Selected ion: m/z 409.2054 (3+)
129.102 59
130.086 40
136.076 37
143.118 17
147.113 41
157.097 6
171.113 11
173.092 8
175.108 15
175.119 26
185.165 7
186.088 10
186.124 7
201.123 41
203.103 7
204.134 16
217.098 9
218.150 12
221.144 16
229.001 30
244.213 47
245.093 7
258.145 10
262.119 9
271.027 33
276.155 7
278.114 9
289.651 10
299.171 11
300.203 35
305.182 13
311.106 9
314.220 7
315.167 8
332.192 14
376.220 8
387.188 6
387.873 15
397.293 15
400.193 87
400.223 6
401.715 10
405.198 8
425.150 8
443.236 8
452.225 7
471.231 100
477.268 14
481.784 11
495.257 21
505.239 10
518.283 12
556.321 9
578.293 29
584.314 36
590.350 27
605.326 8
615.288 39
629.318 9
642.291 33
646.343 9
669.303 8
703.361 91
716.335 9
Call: RQDAIM[Oxidation]YNAK
Confidence: confident, 99%
Next best: none
Modified residues: oxidation on M6; Elemental formula: C51H84N16O17S; Error: +1.8 ppm; Bond coverage: 7 of 9; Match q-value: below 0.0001; Organism: Entamoeba histolytica; Residues the ladder does not order: R1-D3
Explained peaks:
mz,ion
129.102,y1-H2O+
130.086,y1-NH3+
136.076,imm(Y)
147.113,y1+
201.123,y2-NH3+
218.150,y2+
315.167,y3-NH3+
332.192,y3+
387.873,precursor-CH4SO+++
400.193,b3+
405.198,y7-NH3++
425.150,int(M[Oxidation]YN)
443.236,a4+
471.231,b4+
495.257,y4+
556.321,a5+
578.293,y5-CH4SO+
584.314,b5+
642.291,y5+
Further peaks fit a co-eluting peptide: IGQIEEK [z=2] - b2+ 171.113, y2+ 276.155, b3+ 299.171, y4+ 518.283, y5+ 646.343, y6+ 703.361

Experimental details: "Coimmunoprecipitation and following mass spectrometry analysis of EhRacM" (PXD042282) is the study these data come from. Species: Entamoeba histolytica HM-1:IMSS. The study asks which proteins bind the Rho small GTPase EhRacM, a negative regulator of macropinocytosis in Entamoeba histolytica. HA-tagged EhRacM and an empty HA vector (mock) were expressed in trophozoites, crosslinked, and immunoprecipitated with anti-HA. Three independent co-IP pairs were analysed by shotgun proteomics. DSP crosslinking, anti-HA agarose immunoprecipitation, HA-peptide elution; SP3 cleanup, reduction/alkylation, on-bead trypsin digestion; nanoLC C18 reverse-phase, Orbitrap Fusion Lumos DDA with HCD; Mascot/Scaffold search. Digestion of the proteins employed trypsin. Source instrument: Orbitrap Fusion Lumos.